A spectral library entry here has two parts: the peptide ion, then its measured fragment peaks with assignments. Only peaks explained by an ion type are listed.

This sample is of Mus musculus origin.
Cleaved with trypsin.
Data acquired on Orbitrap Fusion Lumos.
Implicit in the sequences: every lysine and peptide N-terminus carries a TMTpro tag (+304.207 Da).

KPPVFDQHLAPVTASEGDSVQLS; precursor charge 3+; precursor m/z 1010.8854
mz = 110.071; rel = 14; id = Imm-H | mz = 169.133; rel = 6; id = PV-CO internal | mz = 197.128; rel = 16; id = PV internal |
mz = 214.154; rel = 10; id = QL-CO internal | mz = 217.081; rel = 6; id = SE internal | mz = 228.134; rel = 9; id = VQ internal |
mz = 242.150; rel = 6; id = QL internal | mz = 280.166; rel = 8; id = PVT-H2O internal | mz = 298.176; rel = 7; id = PVT internal |
mz = 305.214; rel = 8; id = intact tag | mz = 315.166; rel = 6; id = SVQ internal | mz = 329.181; rel = 17; id = y3-H2O |
mz = 369.213; rel = 9; id = APVT internal | mz = 389.129; rel = 8; id = SEGD internal | mz = 556.276; rel = 8; id = PPVFD internal |
mz = 589.383; rel = 6; id = b5^2 | mz = 709.521; rel = 9; id = a1 | mz = 737.517; rel = 100; id = b1 |
mz = 1030.691; rel = 8; id = b4 | mz = 1099.127; rel = 5; id = b15^2 | mz = 1292.785; rel = 52; id = b6 |
mz = 1392.847; rel = 7; id = a7 | mz = 1420.844; rel = 56; id = b7 | mz = 1529.906; rel = 30; id = a8 |
mz = 1557.904; rel = 94; id = b8 | mz = 1642.992; rel = 10; id = a9 | mz = 1670.988; rel = 58; id = b9 |
mz = 1742.022; rel = 90; id = b10 | mz = 1938.139; rel = 8; id = b12 | mz = 2021.186; rel = 10; id = b13-H2O |
mz = 2039.182; rel = 5; id = b13 | mz = 2092.226; rel = 8; id = b14-H2O | mz = 2110.231; rel = 6; id = b14 |
mz = 2180.249; rel = 11; id = b15-NH3 | mz = 2568.377; rel = 23; id = b19-NH3
How sure: very high

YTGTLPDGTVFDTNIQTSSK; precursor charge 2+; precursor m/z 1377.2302
mz = 305.214; rel = 20; id = intact tag | mz = 440.283; rel = 30; id = a1 | mz = 451.319; rel = 32; id = y1 |
mz = 468.278; rel = 54; id = b1 | mz = 538.353; rel = 39; id = y2 | mz = 569.325; rel = 24; id = b2 |
mz = 625.383; rel = 34; id = y3 | mz = 626.345; rel = 28; id = b3 | mz = 699.400; rel = 20; id = a4 |
mz = 709.384; rel = 36; id = b4-H2O | mz = 726.432; rel = 35; id = y4 | mz = 727.394; rel = 86; id = b4 |
mz = 812.482; rel = 27; id = a5 | mz = 822.469; rel = 32; id = b5-H2O | mz = 840.477; rel = 100; id = b5 |
mz = 854.490; rel = 46; id = y5 | mz = 967.569; rel = 17; id = y6 | mz = 1052.564; rel = 29; id = b7 |
mz = 1081.615; rel = 18; id = y7 | mz = 1182.660; rel = 33; id = y8 | mz = 1210.623; rel = 21; id = b9 |
mz = 1543.826; rel = 16; id = y11 | mz = 1571.799; rel = 17; id = b12
How sure: very high